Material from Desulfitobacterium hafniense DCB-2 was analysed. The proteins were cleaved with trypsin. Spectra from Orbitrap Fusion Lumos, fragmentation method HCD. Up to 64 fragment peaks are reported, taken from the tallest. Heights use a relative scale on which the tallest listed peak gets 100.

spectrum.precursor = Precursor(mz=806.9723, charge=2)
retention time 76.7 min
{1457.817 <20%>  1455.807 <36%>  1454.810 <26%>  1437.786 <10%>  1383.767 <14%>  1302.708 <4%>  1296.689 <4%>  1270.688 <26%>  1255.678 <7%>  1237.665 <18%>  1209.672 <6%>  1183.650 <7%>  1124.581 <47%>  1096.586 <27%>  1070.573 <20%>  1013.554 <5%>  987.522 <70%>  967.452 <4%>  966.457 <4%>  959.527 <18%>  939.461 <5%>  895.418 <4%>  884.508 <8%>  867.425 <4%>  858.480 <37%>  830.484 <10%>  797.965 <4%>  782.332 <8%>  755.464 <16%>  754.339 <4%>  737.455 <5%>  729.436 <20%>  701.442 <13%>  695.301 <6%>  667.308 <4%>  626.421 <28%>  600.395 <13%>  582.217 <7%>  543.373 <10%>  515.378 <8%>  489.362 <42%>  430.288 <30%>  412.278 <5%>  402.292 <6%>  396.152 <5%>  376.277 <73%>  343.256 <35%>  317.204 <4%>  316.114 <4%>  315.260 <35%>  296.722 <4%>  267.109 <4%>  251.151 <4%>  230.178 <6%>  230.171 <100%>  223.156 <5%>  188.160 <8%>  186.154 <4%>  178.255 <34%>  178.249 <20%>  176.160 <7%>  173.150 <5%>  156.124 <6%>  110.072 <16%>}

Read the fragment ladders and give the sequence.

Precursor m/z = 806.9723, charge = 2+, neutral mass = 1611.930 Da.

We read the y series from the C-terminus, starting from water plus a proton (19.018):
y1 376.277: +357.259 = K(+229.16)
y2 489.362: +113.085 = L/I
y3 626.421: +137.059 = H
y4 755.464: +129.043 = E
y5 884.508: +129.044 = E
y6 1013.554: +129.046 = E
y7 1070.573: +57.019 = G
y8 1183.650: +113.077 = L/I
y9 1270.688: +87.038 = S
From: last y ion; to: whole peptide (MH+); difference: 342.25 = L/I with the terminal +229.16

Reading from the N-terminal end, the b series starts at a proton (1.007):
b1 343.256: +342.249 = L/I with the terminal +229.16
b2 430.288: +87.032 = S
b3 543.373: +113.085 = L/I
b4 600.395: +57.022 = G
b5 729.436: +129.041 = E
b6 858.480: +129.044 = E
b7 987.522: +129.042 = E
b8 1124.581: +137.059 = H
b9 1237.665: +113.084 = L/I
From the final b ion to the full peptide (MH+, water subtracted): 357.26 = K(+229.16)

The match is the peptide (tmt)-LSLGEEEHIK(tmt). Its calculated mass is 1611.924 Da. These steps cannot tell L from I.

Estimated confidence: 99%
Assigned peaks:
110.072	immonium H
223.156	internal-HI-CO
230.171	intact tag
251.151	internal-HI
267.109	internal-EH
315.260	a1
316.114	internal-GEE
343.256	b1
376.277	y1
396.152	internal-EEH
402.292	a2
412.278	b2-H2O
430.288	b2
489.362	y2
515.378	a3
543.373	b3
600.395	b4
626.421	y3
701.442	a5
729.436	b5
737.455	y4-H2O
755.464	y4
797.965	precursor-H2O^2
830.484	a6
858.480	b6
884.508	y5
959.527	a7
987.522	b7
1013.554	y6
1070.573	y7
1096.586	a8
1124.581	b8
1183.650	y8
1209.672	a9
1237.665	b9
1270.688	y9